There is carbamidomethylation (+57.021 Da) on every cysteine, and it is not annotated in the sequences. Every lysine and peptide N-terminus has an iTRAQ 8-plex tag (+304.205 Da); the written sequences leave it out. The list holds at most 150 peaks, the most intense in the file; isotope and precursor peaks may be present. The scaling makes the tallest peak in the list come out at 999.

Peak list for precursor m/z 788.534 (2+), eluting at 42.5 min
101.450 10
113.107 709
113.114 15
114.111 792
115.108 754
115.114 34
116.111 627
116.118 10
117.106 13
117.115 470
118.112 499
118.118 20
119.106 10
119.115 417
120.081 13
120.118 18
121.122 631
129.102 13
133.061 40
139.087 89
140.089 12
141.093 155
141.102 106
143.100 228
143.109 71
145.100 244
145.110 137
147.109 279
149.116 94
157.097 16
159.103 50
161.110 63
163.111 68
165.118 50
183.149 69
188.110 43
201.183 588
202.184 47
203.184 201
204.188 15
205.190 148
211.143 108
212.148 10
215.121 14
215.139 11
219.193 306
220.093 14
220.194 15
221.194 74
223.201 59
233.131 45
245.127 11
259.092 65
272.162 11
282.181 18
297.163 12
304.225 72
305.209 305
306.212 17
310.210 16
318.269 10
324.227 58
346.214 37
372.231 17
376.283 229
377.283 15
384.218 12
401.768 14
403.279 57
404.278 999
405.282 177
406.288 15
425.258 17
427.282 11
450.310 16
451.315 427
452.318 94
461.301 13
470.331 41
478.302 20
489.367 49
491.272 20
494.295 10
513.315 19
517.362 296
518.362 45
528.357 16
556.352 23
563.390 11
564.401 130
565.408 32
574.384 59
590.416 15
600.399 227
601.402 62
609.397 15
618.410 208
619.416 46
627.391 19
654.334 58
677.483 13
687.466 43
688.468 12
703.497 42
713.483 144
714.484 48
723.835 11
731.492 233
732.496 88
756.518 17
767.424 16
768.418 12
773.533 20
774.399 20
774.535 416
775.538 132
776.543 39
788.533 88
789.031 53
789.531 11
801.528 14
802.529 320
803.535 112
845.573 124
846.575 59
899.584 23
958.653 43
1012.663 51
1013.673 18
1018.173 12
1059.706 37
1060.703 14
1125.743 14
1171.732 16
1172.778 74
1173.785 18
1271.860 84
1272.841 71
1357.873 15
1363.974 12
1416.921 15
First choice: VLTLAPLLK (prob. 0.99)
Calculated monoisotopic mass: 1575.0585 Da | Share of listed intensity explained: 71% | Bonds covered: 8 of 8 | Protein: Elongation factor EF-G (fus, B0JHL1) | Protein positions: 112-120 | Protein's organism: Microcystis aeruginosa | Order not fixed by the main ion series: none
Annotated peaks:
- b(1), 404.278
- reporter ion, 114.111
- reporter ion, 115.108
- reporter ion, 113.107
- reporter ion, 121.122
- reporter ion, 116.111
- reporter ion, 118.112
- reporter ion, 117.115
- y(1), 451.315
- reporter ion, 119.115
- y(4), 774.535
- b(5), 802.529
- intact tag, 305.209
- b(2), 517.362
- b(4), 731.492
- a(1), 376.283
- b(3)-H2O, 600.399
- b(3), 618.410
- b(1) 13C, 405.282
- b(4)-H2O, 713.483
- y(4) 13C, 775.538
- y(2), 564.401
- y(5), 845.573
- b(5) 13C, 803.535
- PL internal, 211.143
- y(1) 13C, 452.318
- b(4) 13C, 732.496
- precursor++, 788.533
- y(8), 1172.778
- PL-CO internal, 183.149
- b(3)-H2O 13C, 601.402
- y(5) 13C, 846.575
- PLL internal, 324.227
- precursor++ 13C, 789.031
- b(7), 1012.663
- a(2), 489.367
- b(4)-H2O 13C, 714.484
- b(3) 13C, 619.416
- b(2) 13C, 518.362
- y(6), 958.653
- a(4), 703.497
- y(4) 13C2, 776.543
- y(7), 1059.706
- reporter ion, 115.114
- y(2) 13C, 565.408
- b(6), 899.584
- reporter ion, 118.118
- b(7) 13C, 1013.673
- reporter ion, 120.118
- y(8) 13C, 1173.785
- LAP internal, 282.181
- intact tag 13C, 306.212
- y(4)-H2O, 756.518
- reporter ion, 113.114
- a(3), 590.416
- a(1) 13C, 377.283
- b(1) 13C2, 406.288
- y(7) 13C, 1060.703
- b(8), 1125.743
- y(3), 677.483
- reporter ion, 117.106
- precursor++ 13C2, 789.531
- LT internal, 215.139
- reporter ion, 116.118
- PL internal 13C, 212.148
- reporter ion, 119.106

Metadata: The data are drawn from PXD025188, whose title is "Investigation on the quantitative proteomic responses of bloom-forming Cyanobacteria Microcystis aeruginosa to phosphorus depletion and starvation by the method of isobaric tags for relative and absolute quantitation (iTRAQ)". The specimen is from Microcystis aeruginosa. The study asks how phosphorus limitation changes the proteome of the bloom-forming cyanobacterium Microcystis aeruginosa FACHB-905 and its microcystin production. Cultures were grown for 7 days at 5.4, 0.054 or 0 mg/L phosphorus, and biological replicates were combined in one 8-plex iTRAQ experiment. The runs are the 15 SCX fractions of that single labelled mixture. Conditions of this sample: strain: FACHB-905; material: cells; medium: BG-11 with varied phosphorus; time: 7 days; mixed conditions: phosphorus 5.4 mg/L (2 replicates), 0.054 mg/L (3 replicates), 0 mg/L (3 replicates); fraction: SCX fraction 5. The protease here was trypsin. Fragmentation was carried out by HCD, with Q Exactive HF as the instrument.